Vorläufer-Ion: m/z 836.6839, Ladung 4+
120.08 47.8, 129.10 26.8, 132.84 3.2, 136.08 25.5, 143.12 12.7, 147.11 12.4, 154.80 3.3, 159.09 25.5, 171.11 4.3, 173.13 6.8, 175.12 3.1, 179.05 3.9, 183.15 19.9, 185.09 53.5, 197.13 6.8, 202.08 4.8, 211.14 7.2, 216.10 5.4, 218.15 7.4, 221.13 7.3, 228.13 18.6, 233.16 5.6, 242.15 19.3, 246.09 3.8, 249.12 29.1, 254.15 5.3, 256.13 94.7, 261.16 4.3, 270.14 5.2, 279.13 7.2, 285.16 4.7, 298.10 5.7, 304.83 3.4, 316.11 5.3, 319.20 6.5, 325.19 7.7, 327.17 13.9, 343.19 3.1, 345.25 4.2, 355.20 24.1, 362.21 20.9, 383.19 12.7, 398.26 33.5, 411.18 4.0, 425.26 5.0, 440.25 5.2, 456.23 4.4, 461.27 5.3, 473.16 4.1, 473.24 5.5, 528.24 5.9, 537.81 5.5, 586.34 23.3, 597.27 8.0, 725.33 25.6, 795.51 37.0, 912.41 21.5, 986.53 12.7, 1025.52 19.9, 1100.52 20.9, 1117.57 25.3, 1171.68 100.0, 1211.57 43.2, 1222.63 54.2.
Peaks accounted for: y1 = 147.11, y3 = 345.25, y3^2+ = 173.13, y10^2+ = 537.81, y11 = 1171.68, y11^2+ = 586.34, y18^2+ = 986.53, y20^2+ = 1117.57, y22^2+ = 1222.63, b2 = 185.09, b3 = 256.13, b4 = 355.20, y1-H2O = 129.10, a3 = 228.13, int. AV-CO = 143.12, int. AV = 171.11, int. LP-CO = 183.15, int. NS = 202.08, int. LP = 211.14, int. LF-CO = 233.16, int. AAV = 242.15, int. LF = 261.16, int. AVN = 285.16, int. PTWA = 456.23, int. PLFD = 473.24, immonium F = 120.08, immonium W = 159.09
Matches:
1. [Acetyl]-AAAVNSGSSLPLFDC[Carbamidomethyl]PTWAGKPPPGLHLDVVK (prob. 90%)
Modifications: acetylation on the N-terminus and carbamidomethylation on C15
Error: -0.2 ppm
Bonds covered: 10 of 31
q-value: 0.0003
Protein match: Nuclear inhibitor of protein phosphatase 1 (Ppp1r8, Q8R3G1)
Residues: 2-33
Measured neutral mass: 3342.706 Da

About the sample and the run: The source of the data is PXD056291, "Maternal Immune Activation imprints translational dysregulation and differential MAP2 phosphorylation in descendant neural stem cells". Species of origin: Mus musculus. Sample conditions: material: neural stem cell line from fetal forebrain. enzyme=trypsin. For these measurements the instrument was Q Exactive.